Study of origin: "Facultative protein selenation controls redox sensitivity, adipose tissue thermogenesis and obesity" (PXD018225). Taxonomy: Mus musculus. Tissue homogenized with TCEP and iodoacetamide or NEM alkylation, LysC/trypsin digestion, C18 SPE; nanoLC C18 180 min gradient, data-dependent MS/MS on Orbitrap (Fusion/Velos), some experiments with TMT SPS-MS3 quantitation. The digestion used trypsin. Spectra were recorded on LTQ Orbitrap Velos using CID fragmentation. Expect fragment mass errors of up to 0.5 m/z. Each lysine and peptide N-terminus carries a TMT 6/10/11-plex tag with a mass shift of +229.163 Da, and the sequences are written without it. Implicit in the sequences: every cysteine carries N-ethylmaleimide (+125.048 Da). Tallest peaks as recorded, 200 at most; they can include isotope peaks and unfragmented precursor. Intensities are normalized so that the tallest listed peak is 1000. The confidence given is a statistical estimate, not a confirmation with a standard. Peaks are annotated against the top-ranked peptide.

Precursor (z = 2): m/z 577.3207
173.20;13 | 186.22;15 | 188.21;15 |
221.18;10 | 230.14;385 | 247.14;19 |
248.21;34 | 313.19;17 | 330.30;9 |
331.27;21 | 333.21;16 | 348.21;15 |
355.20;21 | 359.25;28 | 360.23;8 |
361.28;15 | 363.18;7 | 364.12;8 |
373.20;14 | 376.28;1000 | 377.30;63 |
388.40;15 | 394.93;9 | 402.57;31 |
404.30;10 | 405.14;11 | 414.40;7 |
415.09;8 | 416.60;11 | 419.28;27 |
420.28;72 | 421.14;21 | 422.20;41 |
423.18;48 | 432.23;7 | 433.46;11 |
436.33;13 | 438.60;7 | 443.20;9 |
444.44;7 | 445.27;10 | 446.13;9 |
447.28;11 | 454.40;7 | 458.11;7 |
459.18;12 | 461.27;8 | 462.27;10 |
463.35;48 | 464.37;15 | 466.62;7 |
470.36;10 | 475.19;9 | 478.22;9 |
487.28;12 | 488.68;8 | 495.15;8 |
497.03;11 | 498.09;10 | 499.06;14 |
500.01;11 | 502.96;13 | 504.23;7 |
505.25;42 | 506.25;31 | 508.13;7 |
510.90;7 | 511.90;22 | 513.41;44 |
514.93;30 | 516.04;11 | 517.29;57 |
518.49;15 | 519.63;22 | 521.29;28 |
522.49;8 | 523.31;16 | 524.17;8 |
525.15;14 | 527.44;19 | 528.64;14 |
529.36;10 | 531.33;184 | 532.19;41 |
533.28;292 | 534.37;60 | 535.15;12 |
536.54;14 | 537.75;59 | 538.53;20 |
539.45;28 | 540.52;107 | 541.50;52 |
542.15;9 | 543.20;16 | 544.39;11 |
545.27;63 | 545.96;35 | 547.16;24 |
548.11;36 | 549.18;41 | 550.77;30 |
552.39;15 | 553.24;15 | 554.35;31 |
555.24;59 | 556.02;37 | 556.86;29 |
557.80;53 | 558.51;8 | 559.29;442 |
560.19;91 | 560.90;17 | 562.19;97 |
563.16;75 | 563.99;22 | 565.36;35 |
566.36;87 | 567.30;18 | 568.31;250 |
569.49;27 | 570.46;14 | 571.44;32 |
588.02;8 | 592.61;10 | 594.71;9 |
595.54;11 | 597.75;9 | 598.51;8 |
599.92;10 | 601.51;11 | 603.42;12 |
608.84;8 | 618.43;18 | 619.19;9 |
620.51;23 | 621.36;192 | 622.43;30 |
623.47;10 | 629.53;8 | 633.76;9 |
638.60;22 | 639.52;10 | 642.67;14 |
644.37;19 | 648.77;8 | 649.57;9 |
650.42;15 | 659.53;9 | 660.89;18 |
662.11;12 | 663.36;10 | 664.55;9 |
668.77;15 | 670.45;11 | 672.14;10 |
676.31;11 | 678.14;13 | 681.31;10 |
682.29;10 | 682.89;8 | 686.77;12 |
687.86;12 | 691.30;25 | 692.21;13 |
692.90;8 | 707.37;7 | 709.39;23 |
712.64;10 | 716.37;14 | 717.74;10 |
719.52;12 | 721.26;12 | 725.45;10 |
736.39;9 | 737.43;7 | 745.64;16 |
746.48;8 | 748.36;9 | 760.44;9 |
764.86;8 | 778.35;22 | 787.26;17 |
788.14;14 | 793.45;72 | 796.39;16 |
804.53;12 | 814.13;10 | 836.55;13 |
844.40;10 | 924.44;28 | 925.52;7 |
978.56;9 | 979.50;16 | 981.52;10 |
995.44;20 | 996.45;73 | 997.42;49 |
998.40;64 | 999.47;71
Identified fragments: 376.28 y1 +K, 463.35 y2 +S, 534.37 y3 +A, 621.36 y4 +S, 793.45 y6 +GD, 533.28 b3 +MGD, 691.30 b5 +SA, 778.35 b6 +S, 359.25 y1-NH3, 517.29 y3-NH3, 505.25 a3, 568.31 p-H2O^2+, 360.23 y1-NH3 isotope, 377.30 y1 isotope, 464.37 y2 isotope, 518.49 y3-NH3 isotope, 622.43 y4 isotope, 692.21 b5 isotope
Top candidate: MGDSASK [80%]
Neutral mass: 1152.627 Da